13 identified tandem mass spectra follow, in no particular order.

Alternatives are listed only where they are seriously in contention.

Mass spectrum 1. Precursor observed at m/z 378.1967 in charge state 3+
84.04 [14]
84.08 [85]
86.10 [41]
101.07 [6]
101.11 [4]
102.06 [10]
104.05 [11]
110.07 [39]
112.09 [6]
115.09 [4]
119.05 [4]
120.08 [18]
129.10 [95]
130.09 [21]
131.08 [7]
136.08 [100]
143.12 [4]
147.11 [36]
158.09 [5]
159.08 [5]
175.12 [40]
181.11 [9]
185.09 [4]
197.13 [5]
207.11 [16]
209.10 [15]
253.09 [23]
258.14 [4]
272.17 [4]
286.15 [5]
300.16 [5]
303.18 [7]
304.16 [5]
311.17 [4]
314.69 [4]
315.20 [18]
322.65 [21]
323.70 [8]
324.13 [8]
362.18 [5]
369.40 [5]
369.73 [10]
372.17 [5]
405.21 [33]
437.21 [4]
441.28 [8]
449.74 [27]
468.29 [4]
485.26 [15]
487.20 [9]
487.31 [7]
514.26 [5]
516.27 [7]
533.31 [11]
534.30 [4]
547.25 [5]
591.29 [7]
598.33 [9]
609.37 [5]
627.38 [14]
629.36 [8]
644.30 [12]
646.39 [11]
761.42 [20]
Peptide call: YAHDLKTER
Est. probability: 0.99
Alternative assignments: none
Annotation: immonium E-H2O at 84.04, immonium K-NH3 at 84.08, immonium L/I at 86.10, immonium K at 101.11, immonium E at 102.06, immonium H at 110.07, immonium R-NH3 at 112.09, immonium Y at 136.08, y1-NH3+ at 158.09, y1+ at 175.12, internal-AH-CO at 181.11, a2+ at 207.11, internal-AH at 209.10, internal-HD at 253.09, y2-H2O+ at 286.15, y7+++ at 300.16, y2+ at 304.16, y5-H2O++ at 314.69, y5++ at 323.70, internal-AHD at 324.13, b3+ at 372.17, y3+ at 405.21, y7++ at 449.74, y8++ at 485.26, b4+ at 487.20, y4-NH3+ at 516.27, y4+ at 533.31, y5-NH3+ at 629.36, y5+ at 646.39, y6+ at 761.42

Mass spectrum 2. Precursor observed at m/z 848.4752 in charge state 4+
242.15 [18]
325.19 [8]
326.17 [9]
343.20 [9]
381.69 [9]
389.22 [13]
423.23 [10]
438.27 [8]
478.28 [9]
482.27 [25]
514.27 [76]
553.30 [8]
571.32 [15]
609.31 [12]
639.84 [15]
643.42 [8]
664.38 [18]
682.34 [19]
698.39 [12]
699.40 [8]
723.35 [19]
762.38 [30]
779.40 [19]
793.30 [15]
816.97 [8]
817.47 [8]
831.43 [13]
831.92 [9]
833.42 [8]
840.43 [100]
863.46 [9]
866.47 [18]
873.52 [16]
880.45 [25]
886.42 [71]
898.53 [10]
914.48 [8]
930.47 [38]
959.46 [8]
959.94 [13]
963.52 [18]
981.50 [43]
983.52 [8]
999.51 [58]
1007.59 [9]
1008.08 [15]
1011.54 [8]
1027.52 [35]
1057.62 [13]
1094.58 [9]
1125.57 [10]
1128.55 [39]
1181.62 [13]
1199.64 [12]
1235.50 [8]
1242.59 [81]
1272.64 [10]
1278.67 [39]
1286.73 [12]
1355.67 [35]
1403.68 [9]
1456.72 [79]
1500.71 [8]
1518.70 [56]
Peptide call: FAPYKPQDILLKPLLFEVPSITTDSVFVGR
Est. probability: 0.90
Alternative assignments: none
Annotation: y7-NH3++ at 381.69, y4+ at 478.28, y12++ at 639.84, y6+ at 664.38, b12-NH3++ at 699.40, y7-NH3+ at 762.38, y7+ at 779.40, y8+ at 880.45, y9+ at 981.50, b17++ at 1007.59, y10+ at 1094.58, y11+ at 1181.62, y12+ at 1278.67, b11+ at 1286.73

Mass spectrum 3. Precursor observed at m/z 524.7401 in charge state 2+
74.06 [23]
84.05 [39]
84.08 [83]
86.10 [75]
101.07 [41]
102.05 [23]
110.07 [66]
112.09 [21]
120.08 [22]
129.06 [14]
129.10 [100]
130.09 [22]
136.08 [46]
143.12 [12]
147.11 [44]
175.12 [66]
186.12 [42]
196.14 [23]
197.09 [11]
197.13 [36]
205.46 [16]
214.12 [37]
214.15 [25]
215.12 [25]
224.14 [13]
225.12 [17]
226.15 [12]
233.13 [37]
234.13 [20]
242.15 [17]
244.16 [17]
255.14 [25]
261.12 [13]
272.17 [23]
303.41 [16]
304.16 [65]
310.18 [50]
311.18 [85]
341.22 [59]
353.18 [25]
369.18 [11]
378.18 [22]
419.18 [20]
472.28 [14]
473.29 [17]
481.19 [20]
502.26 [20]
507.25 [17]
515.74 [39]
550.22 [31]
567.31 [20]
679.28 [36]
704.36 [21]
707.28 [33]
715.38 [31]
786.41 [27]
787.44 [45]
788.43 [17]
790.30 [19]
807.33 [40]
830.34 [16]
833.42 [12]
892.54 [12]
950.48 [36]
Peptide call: QLQEMDER
Est. probability: 0.99
Alternative assignments: none
Annotation: immonium E-H2O at 84.05, immonium L/I at 86.10, a1+ at 101.07, immonium E at 102.05, immonium R-NH3 at 112.09, y1+ at 175.12, a2+ at 214.15, b2-H2O+ at 224.14, b2-NH3+ at 225.12, b2+ at 242.15, y2+ at 304.16, b3-NH3+ at 353.18, y3+ at 419.18, precursor-H2O++ at 515.74, y4+ at 550.22, y5+ at 679.28, y6-NH3+ at 790.30, y6+ at 807.33

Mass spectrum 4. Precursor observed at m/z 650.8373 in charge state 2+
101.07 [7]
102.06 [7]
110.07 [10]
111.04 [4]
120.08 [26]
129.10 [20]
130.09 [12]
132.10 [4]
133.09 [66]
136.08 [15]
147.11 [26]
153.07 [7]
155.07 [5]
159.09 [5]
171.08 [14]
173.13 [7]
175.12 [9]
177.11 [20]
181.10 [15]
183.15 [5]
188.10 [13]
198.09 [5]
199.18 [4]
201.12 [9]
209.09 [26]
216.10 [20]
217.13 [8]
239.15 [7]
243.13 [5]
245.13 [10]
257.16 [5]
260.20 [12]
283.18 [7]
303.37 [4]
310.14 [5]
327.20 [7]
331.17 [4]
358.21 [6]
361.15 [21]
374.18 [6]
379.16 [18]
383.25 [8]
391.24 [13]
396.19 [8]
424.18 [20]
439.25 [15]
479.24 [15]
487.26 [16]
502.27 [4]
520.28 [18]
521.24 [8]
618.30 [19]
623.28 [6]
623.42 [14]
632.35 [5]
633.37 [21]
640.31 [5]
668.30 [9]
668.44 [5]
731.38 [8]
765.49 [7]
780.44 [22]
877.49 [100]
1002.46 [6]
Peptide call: [Gln->pyro-Glu]-QPTNPFLEMIK
Est. probability: 0.99
Alternative assignments: none
Annotation: immonium Q at 101.07, immonium E at 102.06, immonium F at 120.08, y1-H2O+ at 129.10, y1-NH3+ at 130.09, y1+ at 147.11, a2+ at 181.10, internal-TN-CO at 188.10, internal-TN-H2O at 198.09, b2+ at 209.09, internal-TN at 216.10, internal-PF-CO at 217.13, internal-LE at 243.13, internal-PF at 245.13, y2+ at 260.20, b3+ at 310.14, internal-PFL at 358.21, internal-LEM at 374.18, y3+ at 391.24, a4+ at 396.19, b4+ at 424.18, y7++ at 439.25, y8-H2O++ at 487.26, y4-H2O+ at 502.27, y4+ at 520.28, b5+ at 521.24, internal-PFLEM at 618.30, y5+ at 633.37, a6+ at 640.31, b6+ at 668.30, internal-PFLEMI at 731.38, y6+ at 780.44, y7+ at 877.49

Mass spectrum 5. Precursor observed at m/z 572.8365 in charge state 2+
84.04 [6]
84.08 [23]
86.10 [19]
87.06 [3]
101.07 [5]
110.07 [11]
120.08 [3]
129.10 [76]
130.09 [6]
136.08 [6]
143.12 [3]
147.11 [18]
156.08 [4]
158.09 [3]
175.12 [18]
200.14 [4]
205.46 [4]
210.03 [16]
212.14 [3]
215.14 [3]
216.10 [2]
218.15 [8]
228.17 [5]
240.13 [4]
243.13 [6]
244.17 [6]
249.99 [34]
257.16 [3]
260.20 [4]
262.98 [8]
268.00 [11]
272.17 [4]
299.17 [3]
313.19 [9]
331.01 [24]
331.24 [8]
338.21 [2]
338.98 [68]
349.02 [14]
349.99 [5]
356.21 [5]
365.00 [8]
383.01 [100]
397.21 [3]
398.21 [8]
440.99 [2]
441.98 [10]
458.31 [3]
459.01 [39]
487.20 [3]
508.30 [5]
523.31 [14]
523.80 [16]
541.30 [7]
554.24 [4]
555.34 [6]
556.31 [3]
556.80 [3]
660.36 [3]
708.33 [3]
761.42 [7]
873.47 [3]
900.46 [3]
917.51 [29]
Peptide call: VKGVTNQTGLK
Est. probability: 0.90
Alternative assignments: none
Annotation: immonium Q-NH3 at 84.04, immonium K-NH3 at 84.08, immonium L/I at 86.10, immonium N at 87.06, immonium Q at 101.07, y1-H2O+ at 129.10, y1-NH3+ at 130.09, y1+ at 147.11, b2+ at 228.17, y2+ at 260.20, y10++ at 523.31, y7+ at 761.42, y9+ at 917.51

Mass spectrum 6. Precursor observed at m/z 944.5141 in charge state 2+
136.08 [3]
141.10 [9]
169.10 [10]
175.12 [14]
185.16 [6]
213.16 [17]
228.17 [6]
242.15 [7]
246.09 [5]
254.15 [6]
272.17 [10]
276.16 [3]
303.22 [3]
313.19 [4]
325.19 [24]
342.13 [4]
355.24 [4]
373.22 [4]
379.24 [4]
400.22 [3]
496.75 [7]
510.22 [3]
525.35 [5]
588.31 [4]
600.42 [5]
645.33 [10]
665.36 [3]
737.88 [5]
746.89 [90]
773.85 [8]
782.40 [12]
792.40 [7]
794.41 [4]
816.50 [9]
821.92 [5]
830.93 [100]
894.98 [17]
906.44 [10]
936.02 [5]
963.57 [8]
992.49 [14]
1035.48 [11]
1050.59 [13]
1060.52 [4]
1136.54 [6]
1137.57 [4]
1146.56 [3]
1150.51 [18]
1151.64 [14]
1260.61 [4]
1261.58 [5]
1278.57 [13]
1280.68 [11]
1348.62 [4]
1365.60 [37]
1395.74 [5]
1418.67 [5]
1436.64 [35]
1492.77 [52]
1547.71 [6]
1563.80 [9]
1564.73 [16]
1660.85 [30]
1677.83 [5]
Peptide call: VKPAPDETSFSEALLKR
Est. probability: 0.99
Alternative assignments: none
Annotation: internal-PA-CO at 141.10, internal-PA at 169.10, y1+ at 175.12, b2+ at 228.17, y2+ at 303.22, internal-PDE at 342.13, b4-NH3+ at 379.24, internal-PAPDE at 510.22, y5+ at 600.42, y13-H2O++ at 737.88, y13++ at 746.89, y14++ at 782.40, y7+ at 816.50, y15-H2O++ at 821.92, y15++ at 830.93, y16++ at 894.98, precursor-NH3++ at 936.02, y8+ at 963.57, y9+ at 1050.59, y10+ at 1151.64, y11+ at 1280.68, y12+ at 1395.74, y13+ at 1492.77, y14+ at 1563.80, y15+ at 1660.85

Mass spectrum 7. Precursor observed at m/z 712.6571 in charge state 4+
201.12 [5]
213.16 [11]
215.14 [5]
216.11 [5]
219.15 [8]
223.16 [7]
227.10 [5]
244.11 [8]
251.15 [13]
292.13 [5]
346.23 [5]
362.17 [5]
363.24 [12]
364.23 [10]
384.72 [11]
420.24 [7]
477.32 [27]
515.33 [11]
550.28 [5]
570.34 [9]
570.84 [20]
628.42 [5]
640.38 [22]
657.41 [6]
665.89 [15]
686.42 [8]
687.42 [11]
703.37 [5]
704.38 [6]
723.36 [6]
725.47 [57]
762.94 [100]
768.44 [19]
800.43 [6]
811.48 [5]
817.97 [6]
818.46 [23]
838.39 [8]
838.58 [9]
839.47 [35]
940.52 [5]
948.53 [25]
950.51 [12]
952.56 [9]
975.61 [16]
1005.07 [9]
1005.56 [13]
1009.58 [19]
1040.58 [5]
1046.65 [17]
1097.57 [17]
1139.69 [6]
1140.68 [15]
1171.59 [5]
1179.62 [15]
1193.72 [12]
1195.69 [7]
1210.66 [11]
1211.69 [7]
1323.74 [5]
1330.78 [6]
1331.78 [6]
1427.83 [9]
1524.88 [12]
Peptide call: HLLLYQALGWQPPHFAHLPLLLNR
Est. probability: 0.99
Alternative assignments: none
Annotation: internal-GW-CO at 216.11, a2+ at 223.16, internal-GW at 244.11, b2+ at 251.15, internal-YQ at 292.13, b3-H2O+ at 346.23, y6++ at 363.24, b3+ at 364.23, b6++ at 384.72, b7++ at 420.24, b4+ at 477.32, y4+ at 515.33, internal-PPHFA at 550.28, y5+ at 628.42, b5+ at 640.38, y11++ at 665.89, internal-PHFAHL at 703.37, y6+ at 725.47, y13++ at 762.94, b6+ at 768.44, a7+ at 811.48, y14-NH3++ at 818.46, b7+ at 839.47, y16++ at 948.53, b8+ at 952.56, y8+ at 975.61, y17++ at 1005.07, y17++ 13C at 1005.56, b9+ at 1009.58, y18++ at 1040.58, y9+ at 1046.65, y10+ at 1193.72, y11+ at 1330.78, y11+ 13C at 1331.78, y12+ at 1427.83, y13+ at 1524.88

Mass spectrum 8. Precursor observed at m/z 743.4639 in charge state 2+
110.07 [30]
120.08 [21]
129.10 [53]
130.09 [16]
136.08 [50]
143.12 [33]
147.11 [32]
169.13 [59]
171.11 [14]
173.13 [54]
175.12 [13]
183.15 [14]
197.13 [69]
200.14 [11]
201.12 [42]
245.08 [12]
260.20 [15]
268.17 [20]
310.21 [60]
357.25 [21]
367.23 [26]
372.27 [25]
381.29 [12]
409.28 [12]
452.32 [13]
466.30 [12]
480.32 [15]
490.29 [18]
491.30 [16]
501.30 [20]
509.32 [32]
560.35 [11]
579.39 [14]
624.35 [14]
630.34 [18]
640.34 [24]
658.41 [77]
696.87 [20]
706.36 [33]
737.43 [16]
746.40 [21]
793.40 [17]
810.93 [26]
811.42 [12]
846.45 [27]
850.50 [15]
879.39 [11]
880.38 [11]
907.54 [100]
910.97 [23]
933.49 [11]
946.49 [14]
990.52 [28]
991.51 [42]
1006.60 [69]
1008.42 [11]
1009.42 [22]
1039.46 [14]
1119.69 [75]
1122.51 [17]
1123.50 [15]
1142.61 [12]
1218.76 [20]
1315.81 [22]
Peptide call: GIPVLVGLLDHPKK
Est. probability: 0.99
Alternative assignments: none
Annotation: immonium H at 110.07, y1-H2O+ at 129.10, y1-NH3+ at 130.09, a2+ at 143.12, y1+ at 147.11, b2+ at 171.11, b3+ at 268.17, internal-IPV at 310.21, b4+ at 367.23, internal-PVLV at 409.28, a5+ at 452.32, internal-PVLVG at 466.30, b5+ at 480.32, y4+ at 509.32, y10++ at 560.35, b6+ at 579.39, y5+ at 624.35, y12++ at 658.41, y6+ at 737.43, y7+ at 850.50, y8+ at 907.54, y9+ at 1006.60, y10+ at 1119.69, y11+ at 1218.76, y12+ at 1315.81

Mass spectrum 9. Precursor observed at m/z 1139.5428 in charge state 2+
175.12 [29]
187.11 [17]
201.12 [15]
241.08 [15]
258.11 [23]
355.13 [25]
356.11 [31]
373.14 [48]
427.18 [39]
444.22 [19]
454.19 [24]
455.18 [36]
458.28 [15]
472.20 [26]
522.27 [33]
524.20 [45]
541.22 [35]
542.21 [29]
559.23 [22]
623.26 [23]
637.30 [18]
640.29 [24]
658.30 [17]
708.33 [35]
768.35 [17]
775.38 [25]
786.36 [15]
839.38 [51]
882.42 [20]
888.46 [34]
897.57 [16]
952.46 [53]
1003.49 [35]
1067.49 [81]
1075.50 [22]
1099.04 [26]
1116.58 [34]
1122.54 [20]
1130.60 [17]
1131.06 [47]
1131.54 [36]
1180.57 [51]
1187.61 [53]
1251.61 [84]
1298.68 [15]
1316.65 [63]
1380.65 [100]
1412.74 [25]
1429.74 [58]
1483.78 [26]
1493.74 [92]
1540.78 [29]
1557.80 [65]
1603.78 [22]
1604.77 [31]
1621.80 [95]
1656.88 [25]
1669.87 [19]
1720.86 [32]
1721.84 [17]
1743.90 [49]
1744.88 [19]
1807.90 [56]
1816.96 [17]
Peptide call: [Gln->pyro-Glu]-QEDVSVQLEALDIM[Oxidation]ADM[Oxidation]LSR
Est. probability: 0.90
Alternative assignments: none
Annotation: y1+ at 175.12, b2+ at 241.08, b3+ at 356.11, a4+ at 427.18, b4+ at 455.18, y4-CH4SO+ at 458.28, y4+ at 522.27, b5-H2O+ at 524.20, b5+ at 542.21, b6-H2O+ at 623.26, y5+ at 637.30, y6+ at 708.33, b8+ at 882.42, y19-NH3++ at 1075.50

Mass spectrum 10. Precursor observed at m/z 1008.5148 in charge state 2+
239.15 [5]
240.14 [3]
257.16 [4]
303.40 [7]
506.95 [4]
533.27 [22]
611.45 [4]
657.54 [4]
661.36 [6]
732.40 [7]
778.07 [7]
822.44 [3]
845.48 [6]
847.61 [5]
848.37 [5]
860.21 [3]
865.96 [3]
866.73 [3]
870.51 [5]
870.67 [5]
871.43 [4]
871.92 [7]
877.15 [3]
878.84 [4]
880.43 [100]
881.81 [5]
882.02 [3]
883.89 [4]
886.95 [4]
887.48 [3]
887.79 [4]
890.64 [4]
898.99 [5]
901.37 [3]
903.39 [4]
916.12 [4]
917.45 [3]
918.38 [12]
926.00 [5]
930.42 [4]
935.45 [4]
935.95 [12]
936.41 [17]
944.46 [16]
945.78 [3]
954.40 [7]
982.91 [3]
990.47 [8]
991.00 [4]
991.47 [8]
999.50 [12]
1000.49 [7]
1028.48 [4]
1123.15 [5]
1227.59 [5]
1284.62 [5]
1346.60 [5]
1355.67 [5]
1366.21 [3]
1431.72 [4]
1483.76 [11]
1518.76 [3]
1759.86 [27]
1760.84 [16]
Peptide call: KQPGSSTSSSSHLAKPSSSR
Est. probability: 0.90
Alternative assignments: none
Annotation: b2-H2O+ at 239.15, b2-NH3+ at 240.14, b2+ at 257.16, y5+ at 533.27, y6+ at 661.36, y7+ at 732.40, y8+ at 845.48, y18-H2O++ at 871.43, y18-NH3++ at 871.92, y18++ at 880.43, b10-NH3+ at 930.42, y19-H2O++ at 935.45, y19-NH3++ at 935.95, y19++ at 944.46, precursor-H2O++ at 999.50, b13+ at 1284.62, b14+ at 1355.67, y14+ at 1431.72, b15+ at 1483.76, y15+ at 1518.76, y18+ at 1759.86

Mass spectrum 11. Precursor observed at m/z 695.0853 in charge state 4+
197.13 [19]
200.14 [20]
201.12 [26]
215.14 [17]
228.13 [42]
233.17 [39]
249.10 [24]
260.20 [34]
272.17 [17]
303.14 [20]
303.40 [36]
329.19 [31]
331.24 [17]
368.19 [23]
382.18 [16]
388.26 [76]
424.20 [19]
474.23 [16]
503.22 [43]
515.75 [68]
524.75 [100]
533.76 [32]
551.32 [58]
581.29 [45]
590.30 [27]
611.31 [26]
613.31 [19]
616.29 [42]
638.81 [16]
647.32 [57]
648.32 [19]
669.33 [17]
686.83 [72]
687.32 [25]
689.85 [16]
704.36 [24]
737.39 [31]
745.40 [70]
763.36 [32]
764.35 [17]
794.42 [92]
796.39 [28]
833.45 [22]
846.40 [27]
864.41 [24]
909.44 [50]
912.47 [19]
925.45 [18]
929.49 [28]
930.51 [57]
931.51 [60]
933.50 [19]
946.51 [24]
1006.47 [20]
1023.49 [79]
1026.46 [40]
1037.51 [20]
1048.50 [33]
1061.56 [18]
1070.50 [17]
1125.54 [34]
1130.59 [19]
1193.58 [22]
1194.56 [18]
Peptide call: NNHHLFTTTINLNSM[Oxidation]NDGWYGALK
Est. probability: 0.99
Alternative assignments: none
Annotation: internal-TI-H2O at 197.13, internal-IN-CO at 200.14, internal-TI at 215.14, internal-IN at 228.13, y2+ at 260.20, y3+ at 331.24, b6++ at 382.18, y4+ at 388.26, b7-NH3++ at 424.20, b8-H2O++ at 474.23, b4+ at 503.22, b9-H2O++ at 524.75, b9++ at 533.76, y5+ at 551.32, b10-H2O++ at 581.29, b10++ at 590.30, b5+ at 616.29, b11-NH3++ at 638.81, b11++ at 647.32, y6+ at 737.39, b6+ at 763.36, y7+ at 794.42, b7-H2O+ at 846.40, b7+ at 864.41, y8+ at 909.44, y9-NH3+ at 1006.47, y9+ at 1023.49, b9-H2O+ at 1048.50

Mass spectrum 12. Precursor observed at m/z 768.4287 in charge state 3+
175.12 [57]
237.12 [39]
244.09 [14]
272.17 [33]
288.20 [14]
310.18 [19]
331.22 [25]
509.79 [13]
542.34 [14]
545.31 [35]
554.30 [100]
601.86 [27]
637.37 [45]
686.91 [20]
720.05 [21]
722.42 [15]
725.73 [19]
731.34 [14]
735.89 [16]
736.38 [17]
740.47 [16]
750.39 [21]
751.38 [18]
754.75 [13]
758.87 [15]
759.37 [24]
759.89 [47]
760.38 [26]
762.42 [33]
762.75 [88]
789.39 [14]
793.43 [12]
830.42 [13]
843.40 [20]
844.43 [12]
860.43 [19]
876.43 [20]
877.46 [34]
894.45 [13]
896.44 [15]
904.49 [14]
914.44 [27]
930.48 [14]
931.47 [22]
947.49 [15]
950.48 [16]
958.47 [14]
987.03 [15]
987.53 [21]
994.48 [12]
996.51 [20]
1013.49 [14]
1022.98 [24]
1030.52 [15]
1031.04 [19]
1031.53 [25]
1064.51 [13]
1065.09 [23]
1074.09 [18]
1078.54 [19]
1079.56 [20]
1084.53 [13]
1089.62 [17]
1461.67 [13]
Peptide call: KPPARPSAAAAAIAVAAAEEERR
Est. probability: 0.90
Alternative assignments: none
Annotation: y1+ at 175.12, y2+ at 331.22, b11++ at 509.79, b12++ at 545.31, b13++ at 601.86, b14++ at 637.37, b15++ at 686.91, b16++ at 722.42, y22+++ at 725.73, precursor-H2O+++ at 762.42, precursor-NH3+++ at 762.75, y6+ at 789.39, y7-NH3+ at 843.40, y7+ at 860.43, y18++ at 877.46, y8-NH3+ at 914.44, b21++ at 987.03, b21++ 13C at 987.53, y9-NH3+ at 1013.49, y9+ at 1030.52, y21-NH3++ at 1031.04, y10-NH3+ at 1084.53, b12+ at 1089.62

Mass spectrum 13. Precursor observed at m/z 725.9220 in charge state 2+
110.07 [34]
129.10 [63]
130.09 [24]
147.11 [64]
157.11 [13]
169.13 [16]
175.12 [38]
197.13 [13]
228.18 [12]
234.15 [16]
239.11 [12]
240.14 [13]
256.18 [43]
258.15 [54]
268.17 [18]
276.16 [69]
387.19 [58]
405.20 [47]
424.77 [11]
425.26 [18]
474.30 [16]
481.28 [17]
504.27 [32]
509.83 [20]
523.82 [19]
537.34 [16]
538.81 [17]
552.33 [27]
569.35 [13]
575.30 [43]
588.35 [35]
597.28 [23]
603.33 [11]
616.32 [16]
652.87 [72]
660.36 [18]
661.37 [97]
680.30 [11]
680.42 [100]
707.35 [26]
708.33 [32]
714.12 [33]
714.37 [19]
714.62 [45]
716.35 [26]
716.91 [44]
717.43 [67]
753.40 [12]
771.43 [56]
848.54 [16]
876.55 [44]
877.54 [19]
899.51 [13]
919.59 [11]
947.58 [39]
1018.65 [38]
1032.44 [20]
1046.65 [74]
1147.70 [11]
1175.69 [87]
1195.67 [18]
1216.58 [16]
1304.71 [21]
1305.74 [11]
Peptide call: RVPQAKPVAVEEK
Est. probability: 0.99
Alternative assignments: none
Annotation: y1-H2O+ at 129.10, y1-NH3+ at 130.09, y1+ at 147.11, internal-VP-CO at 169.13, internal-VP at 197.13, a2+ at 228.18, b2+ at 256.18, y2-H2O+ at 258.15, internal-PVA at 268.17, y2+ at 276.16, y3-H2O+ at 387.19, y3+ at 405.20, b9++ at 474.30, b4+ at 481.28, y4+ at 504.27, b10++ at 523.82, b5+ at 552.33, y5+ at 575.30, b11++ at 588.35, b12++ at 652.87, b6+ at 680.42, precursor-H2O++ at 716.91, y7-H2O+ at 753.40, y7+ at 771.43, a8+ at 848.54, b8+ at 876.55, y8+ at 899.51, a9+ at 919.59, b9+ at 947.58, a10+ at 1018.65, b10+ at 1046.65, b11+ at 1175.69, y11+ at 1195.67, b12+ at 1304.71

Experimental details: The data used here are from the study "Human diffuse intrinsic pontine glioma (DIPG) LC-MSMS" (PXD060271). Organism of origin: Homo sapiens. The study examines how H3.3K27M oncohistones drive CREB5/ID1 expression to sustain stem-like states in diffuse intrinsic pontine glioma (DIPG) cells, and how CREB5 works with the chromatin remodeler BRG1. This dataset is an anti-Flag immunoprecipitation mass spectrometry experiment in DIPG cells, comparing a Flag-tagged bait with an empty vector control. Protein cleavage by trypsin. The instrument was Q Exactive HF, and the fragmentation method was HCD.